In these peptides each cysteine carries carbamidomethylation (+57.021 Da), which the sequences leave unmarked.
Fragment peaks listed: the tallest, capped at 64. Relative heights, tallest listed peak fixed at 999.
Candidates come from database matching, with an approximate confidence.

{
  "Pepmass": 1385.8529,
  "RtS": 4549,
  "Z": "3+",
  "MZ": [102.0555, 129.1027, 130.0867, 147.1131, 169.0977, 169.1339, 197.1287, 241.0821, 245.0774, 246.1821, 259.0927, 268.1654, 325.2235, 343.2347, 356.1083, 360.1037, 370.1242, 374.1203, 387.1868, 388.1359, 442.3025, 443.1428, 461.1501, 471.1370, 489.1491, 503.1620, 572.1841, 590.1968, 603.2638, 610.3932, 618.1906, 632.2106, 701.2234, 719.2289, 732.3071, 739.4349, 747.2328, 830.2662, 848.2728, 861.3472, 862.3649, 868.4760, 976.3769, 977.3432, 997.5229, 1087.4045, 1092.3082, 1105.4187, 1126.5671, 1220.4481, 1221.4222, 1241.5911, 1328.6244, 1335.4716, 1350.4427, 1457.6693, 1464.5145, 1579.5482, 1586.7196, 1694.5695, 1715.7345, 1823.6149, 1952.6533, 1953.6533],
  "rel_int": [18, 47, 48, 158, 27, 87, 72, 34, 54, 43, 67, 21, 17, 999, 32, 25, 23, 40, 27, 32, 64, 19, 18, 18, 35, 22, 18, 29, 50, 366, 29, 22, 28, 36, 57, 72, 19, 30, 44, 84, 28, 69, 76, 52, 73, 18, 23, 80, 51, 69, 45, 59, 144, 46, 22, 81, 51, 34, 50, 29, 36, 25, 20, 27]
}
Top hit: KEESEEEDEDDEDDEEDEDEEEESDEEEEPAVPVK
Match probability: 99%
Chemical formula: C163H239N37O90
Calculated monoisotopic mass: 4154.5262 Da
Error: +2.6 ppm
Bond coverage: 26 of 34
Precursor neutral mass: 4154.537 Da
Explained peaks: [(147.1131, "y1"), (246.1821, "y2"), (343.2347, "y3"), (442.3025, "y4"), (610.3932, "y6"), (739.4349, "y7"), (868.4760, "y8"), (997.5229, "y9"), (1126.5671, "y10"), (1241.5911, "y11"), (1328.6244, "y12"), (1457.6693, "y13"), (1586.7196, "y14"), (387.1868, "b3"), (603.2638, "b5"), (732.3071, "b6"), (861.3472, "b7"), (976.3769, "b8"), (1105.4187, "b9"), (1220.4481, "b10"), (1335.4716, "b11"), (1464.5145, "b12"), (1579.5482, "b13"), (1694.5695, "b14"), (1823.6149, "b15"), (1952.6533, "b16"), (129.1027, "y1-H2O"), (130.0867, "y1-NH3"), (325.2235, "y3-H2O"), (1087.4045, "b9-H2O"), (169.0977, "internal-PA"), (169.1339, "internal-VP-CO"), (197.1287, "internal-VP"), (241.0821, "internal-EE-H2O"), (245.0774, "internal-ED"), (259.0927, "internal-EE"), (268.1654, "internal-PAV"), (356.1083, "internal-EED-H2O"), (360.1037, "internal-DED"), (370.1242, "internal-EEE-H2O"), (374.1203, "internal-EED"), (388.1359, "internal-EEE"), (461.1501, "internal-EESD"), (489.1491, "internal-EDED"), (503.1620, "internal-EEED"), (102.0555, "imm. E"), (1953.6533, "b16 iso1")]

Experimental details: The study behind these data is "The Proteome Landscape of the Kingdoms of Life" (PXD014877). The sample: organism: Gallus gallus; fraction: high-pH fraction 7. Proteolytic enzyme: trypsin. Mass spectrometer Q Exactive, fragmentation HCD.